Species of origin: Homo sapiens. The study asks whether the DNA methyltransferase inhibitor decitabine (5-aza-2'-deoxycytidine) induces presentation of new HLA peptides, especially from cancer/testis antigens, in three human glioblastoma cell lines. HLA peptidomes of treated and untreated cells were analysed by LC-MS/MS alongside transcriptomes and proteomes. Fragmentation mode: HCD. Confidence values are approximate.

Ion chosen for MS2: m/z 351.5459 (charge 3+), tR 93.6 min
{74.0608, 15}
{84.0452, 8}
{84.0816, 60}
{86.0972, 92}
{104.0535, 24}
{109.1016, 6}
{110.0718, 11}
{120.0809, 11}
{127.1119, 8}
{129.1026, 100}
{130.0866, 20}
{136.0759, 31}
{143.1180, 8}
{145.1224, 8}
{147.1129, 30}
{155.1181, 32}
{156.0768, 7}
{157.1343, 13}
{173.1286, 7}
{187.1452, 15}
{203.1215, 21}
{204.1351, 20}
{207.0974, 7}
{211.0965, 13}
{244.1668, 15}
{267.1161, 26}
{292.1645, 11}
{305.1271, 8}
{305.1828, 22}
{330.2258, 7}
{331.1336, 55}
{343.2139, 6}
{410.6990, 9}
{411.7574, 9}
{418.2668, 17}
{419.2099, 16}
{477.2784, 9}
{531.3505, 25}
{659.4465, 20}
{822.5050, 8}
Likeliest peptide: VMYKIITGK
Confidence in the match: very strong, 99%
PTMs: none | Formula: C49H85N11O12S | Theoretical neutral mass: 1051.6100 Da | Intensity explained: 65% | Cleavages seen: 8 of 8 | From protein: Serine/threonine-protein kinase TBK1 (TBK1, Q9UHD2) | Order not shown by the fragments: none
Ion assignments: 74.0608: y1(2+), 84.0816: imm K-NH3, 86.0972: imm L/I, 104.0535: imm M, 129.1026: y1-H2O, 130.0866: y1-NH3, 136.0759: imm Y, 147.1129: y1, 203.1215: a2, 204.1351: y2, 292.1645: internal-YK, 305.1828: y3, 330.2258: y6(2+), 411.7574: y7(2+), 418.2668: y4, 477.2784: y8(2+), 531.3505: y5, 659.4465: y6, 822.5050: y7